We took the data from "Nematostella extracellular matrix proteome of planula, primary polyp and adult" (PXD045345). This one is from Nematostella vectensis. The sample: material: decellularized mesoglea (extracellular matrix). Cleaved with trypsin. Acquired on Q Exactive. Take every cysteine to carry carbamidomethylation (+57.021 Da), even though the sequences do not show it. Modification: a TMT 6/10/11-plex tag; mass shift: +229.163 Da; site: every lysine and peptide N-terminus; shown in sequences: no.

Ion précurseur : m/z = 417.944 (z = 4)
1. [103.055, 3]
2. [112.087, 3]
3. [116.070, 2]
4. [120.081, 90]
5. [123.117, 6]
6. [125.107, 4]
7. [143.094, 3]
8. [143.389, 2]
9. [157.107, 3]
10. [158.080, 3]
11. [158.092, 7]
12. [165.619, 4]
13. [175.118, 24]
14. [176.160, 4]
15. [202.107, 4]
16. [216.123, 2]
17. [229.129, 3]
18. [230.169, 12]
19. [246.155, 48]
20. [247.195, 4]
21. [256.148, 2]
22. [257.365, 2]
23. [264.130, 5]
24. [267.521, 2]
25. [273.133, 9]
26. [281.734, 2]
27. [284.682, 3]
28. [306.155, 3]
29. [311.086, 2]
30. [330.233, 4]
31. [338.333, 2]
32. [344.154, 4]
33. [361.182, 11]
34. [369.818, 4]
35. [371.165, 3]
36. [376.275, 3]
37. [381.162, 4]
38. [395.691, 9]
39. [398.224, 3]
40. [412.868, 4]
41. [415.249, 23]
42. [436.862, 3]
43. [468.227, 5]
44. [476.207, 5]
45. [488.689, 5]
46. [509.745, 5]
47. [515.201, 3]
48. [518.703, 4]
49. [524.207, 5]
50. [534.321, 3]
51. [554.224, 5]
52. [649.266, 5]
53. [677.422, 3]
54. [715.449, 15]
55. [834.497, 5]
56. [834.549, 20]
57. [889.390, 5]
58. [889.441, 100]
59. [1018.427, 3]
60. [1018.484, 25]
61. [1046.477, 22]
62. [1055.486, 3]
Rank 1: QGFAFVEFDDAR and a calcium ion in place of two protons (+37.947 Da), position not fixed by the fragments
Match probability: 90%
Protein: RRM domain-containing protein (NEMVEDRAFT_v1g85456, A7RL13); Residues: 39-50; Species: Nematostella vectensis; Observed mass: 1667.747 Da
Assigned peaks: {"175.12": "y1 +R", "246.16": "y2 +A", "361.18": "y3 +D", "476.21": "y4 +D", "518.70": "y8^2", "554.22": "y9^2 +A", "415.25": "b2 +QG", "1046.48": "b7", "157.11": "y1-18", "158.09": "y1-17", "229.13": "y2-17", "344.15": "y3-17", "398.22": "b2-17", "330.23": "a1", "534.32": "a3", "1018.48": "a7", "112.09": "immonium R-17", "120.08": "immonium F", "230.17": "intact tag"}